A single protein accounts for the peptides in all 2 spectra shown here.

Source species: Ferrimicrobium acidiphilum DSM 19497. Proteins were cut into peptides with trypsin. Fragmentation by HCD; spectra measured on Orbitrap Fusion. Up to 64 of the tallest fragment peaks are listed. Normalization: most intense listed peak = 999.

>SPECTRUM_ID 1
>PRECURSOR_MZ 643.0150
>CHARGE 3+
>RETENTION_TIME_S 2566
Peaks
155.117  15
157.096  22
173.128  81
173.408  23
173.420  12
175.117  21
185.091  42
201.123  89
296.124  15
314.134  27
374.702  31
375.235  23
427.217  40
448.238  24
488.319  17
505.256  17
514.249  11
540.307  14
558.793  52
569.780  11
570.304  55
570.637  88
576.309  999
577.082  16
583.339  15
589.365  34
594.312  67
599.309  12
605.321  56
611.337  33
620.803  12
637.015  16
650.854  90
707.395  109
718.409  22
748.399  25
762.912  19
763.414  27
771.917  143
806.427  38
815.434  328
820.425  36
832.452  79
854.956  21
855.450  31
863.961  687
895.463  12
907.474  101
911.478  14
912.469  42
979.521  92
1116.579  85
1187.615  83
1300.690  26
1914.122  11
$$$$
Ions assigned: y15^3+ = 576.309, y15^2+ = 863.961, y14^2+ = 815.434, y13^2+ = 771.917, y12^2+ = 707.395, y16^2+ = 907.474, y8 = 979.521, y11^2+ = 650.854, b2 = 201.123, y9 = 1116.579, y10 = 1187.615, a2 = 173.128, y7 = 832.452, y10^2+ = 594.312, b11^2+ = 605.321, y9^2+ = 558.793, int SP = 185.091, int PSEL = 427.217, y14-H2O^2+ = 806.427, b15^2+ = 820.425, y5 = 589.365, int PSELIA = 611.337, y15-NH3^2+ = 855.450, int PSE = 314.134, y13-H2O^2+ isotope = 763.414, y11 = 1300.690, y3 = 375.235, int SP-CO = 157.096, y6 = 718.409, y15-H2O^2+ = 854.956, y1 = 175.117, y13-H2O^2+ = 762.912, y4 = 488.319, p-H2O^3+ = 637.015, int PSE-H2O = 296.124, int PSELI = 540.307, b5 = 514.249
Peptide matches:
1. LSPSELIAHFNETISLR: 0.99

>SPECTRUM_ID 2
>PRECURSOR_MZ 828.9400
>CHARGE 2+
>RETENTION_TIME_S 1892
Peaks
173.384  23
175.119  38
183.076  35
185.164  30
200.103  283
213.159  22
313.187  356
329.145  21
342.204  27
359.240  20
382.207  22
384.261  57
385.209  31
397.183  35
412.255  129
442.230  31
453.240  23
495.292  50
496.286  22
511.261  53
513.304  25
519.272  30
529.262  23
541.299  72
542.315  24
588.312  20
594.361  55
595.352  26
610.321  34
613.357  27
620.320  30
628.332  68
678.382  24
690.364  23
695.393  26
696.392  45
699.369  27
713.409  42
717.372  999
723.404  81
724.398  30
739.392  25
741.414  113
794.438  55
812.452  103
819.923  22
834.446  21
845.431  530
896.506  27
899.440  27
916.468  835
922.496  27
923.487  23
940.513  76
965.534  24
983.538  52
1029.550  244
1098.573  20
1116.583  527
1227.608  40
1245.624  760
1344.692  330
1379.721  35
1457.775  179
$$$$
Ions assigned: y6 = 717.372, y8 = 916.468, y11 = 1245.624, y7 = 845.431, y10 = 1116.583, b3 = 313.187, y12 = 1344.692, b2 = 200.103, y9 = 1029.550, y13 = 1457.775, b4 = 412.255, b7 = 741.414, b8 = 812.452, b7-H2O = 723.404, b9 = 940.513, b5 = 541.299, b6 = 628.332, a4 = 384.261, b8-H2O = 794.438, y11-H2O = 1227.608, y1 = 175.119, b2-NH3 = 183.076, b6-H2O = 610.321, int LV-CO = 185.164, y5 = 620.320, y4 = 519.272, int LVE = 342.204, b9-H2O = 922.496, y8-NH3 = 899.440, a5 = 513.304, b9-NH3 = 923.487, int LV = 213.159, y10-H2O = 1098.573, y3 = 359.240
Peptide matches:
1. AQLVESLAQPTC[+57.0215]ALR: 0.99

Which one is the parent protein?
Uncharacterized protein (FEAC_13850, A0A0D8FUC5).

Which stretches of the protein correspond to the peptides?
LSPSELIAHFNETISLR (86-102), AQLVESLAQPTCALR (207-221).

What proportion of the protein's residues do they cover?
Together they cover 32 out of 264 residues (12%).